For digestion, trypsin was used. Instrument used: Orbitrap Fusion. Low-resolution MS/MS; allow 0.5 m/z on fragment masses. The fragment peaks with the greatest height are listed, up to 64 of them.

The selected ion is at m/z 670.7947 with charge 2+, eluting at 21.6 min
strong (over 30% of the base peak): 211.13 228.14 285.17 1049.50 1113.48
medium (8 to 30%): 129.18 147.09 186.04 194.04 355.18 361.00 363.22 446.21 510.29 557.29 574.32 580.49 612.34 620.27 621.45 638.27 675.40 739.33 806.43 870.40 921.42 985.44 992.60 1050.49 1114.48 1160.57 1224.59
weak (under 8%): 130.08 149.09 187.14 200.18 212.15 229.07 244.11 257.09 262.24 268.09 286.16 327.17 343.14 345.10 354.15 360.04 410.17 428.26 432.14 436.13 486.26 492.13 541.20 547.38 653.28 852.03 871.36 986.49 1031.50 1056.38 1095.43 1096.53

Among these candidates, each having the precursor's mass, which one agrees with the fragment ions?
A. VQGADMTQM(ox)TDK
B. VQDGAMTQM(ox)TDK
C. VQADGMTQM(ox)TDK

Candidate A. Matching the b and y ions to the spectrum gives 15 for A, 13 for B and 12 for C.

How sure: 99%
Matched peaks: {"y1": 147.09, "y2": 262.24, "y3": 363.22, "y4": 510.29, "y5": 638.27, "y6": 739.33, "y7": 870.40, "y8": 985.44, "y9": 1056.38, "y10": 1113.48, "y10++": 557.29, "y11++": 621.45, "b2": 228.14, "b3": 285.17, "y1-H2O": 129.18, "y2-H2O": 244.11, "y3-H2O": 345.10, "y4-H2O": 492.13, "y5-H2O": 620.27, "y10-H2O": 1095.43, "y11-NH3": 1224.59, "y11-H2O++": 612.34, "b2-NH3": 211.13, "b3-NH3": 268.09, "a2": 200.18, "a3": 257.09, "a6": 574.32, "y7 isotope": 871.36, "y8 isotope": 986.49, "y10 isotope": 1114.48}